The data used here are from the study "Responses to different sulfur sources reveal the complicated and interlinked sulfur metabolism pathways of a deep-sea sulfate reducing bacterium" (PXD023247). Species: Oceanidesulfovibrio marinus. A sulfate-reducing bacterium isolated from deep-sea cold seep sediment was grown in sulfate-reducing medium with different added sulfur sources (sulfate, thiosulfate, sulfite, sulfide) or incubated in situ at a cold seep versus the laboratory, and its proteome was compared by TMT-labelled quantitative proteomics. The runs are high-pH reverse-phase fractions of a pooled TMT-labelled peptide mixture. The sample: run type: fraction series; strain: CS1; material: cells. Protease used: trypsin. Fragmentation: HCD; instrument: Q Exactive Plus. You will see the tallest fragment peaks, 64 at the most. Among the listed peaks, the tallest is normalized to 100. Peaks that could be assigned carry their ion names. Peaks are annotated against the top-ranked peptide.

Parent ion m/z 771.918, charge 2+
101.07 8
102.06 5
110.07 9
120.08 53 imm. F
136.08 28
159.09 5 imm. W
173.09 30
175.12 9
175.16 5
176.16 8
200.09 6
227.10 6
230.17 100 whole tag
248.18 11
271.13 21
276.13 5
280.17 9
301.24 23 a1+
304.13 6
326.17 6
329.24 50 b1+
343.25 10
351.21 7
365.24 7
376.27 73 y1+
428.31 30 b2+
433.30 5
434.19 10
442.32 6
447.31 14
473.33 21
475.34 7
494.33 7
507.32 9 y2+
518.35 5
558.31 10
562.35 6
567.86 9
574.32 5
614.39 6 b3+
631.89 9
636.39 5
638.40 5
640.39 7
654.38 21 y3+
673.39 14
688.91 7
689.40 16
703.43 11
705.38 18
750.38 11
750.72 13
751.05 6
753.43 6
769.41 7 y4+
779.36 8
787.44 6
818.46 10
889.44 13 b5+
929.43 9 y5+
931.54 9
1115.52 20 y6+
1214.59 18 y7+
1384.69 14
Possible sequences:
1) (tmt)-VVWC(cam)DFMK(tmt) (very strong, 99%)
Mods: a TMT 6/10/11-plex tag on the N-terminus, carbamidomethylation on C4 and a TMT 6/10/11-plex tag on K8
Molecular formula: C66[13C]8H113N13[15N]2O16S2
Calculated mass: 1541.8140 Da
Share of listed intensity explained: 48%
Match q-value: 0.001
Source protein: Transketolase (tkt, A0A6P1ZK50)
Protein positions: 42-49
Termini: one end was not made by the enzyme